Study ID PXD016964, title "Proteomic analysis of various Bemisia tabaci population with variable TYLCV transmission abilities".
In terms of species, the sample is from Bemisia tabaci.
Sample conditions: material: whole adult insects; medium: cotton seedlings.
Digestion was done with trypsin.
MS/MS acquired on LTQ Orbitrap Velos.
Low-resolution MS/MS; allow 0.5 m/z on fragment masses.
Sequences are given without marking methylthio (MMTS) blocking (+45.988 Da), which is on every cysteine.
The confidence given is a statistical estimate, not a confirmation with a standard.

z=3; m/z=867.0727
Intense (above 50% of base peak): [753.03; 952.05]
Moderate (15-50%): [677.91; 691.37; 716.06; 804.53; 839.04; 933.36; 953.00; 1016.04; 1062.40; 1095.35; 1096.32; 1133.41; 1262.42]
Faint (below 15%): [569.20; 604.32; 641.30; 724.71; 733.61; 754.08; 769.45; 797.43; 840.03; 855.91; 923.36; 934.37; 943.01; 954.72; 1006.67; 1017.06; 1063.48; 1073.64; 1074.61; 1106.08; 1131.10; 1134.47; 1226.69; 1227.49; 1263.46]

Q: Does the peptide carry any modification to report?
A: Yes, specifically cyclisation to pyroglutamate on the N-terminus.

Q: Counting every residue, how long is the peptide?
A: Its length is 24 residues.

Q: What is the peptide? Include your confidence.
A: (-17.03)-QVQDDKPEGDGGKEAEELSSQLEK
Certainty: 99%

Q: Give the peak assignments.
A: y18^2+ 952.05; y14^2+ 753.03; b10 1095.35; y6 691.37; y19^2+ 1016.04; y16^2+ 839.04; y10 1133.41; y8 933.36; y9 1062.40; y11 1262.42; b10 isotope 1096.32; y8 isotope 934.37; b23^2+ 1227.49; y18-18^2+ 943.01; y11 isotope 1263.46; y10 isotope 1134.47; y9 isotope 1063.48; y20^2+ 1073.64; y21^2+ 1131.10; b8 923.36; b15^2+ 769.45; b21^2+ 1106.08; b5 569.20; y5 604.32; b18^2+ 954.72; b14^2+ 733.61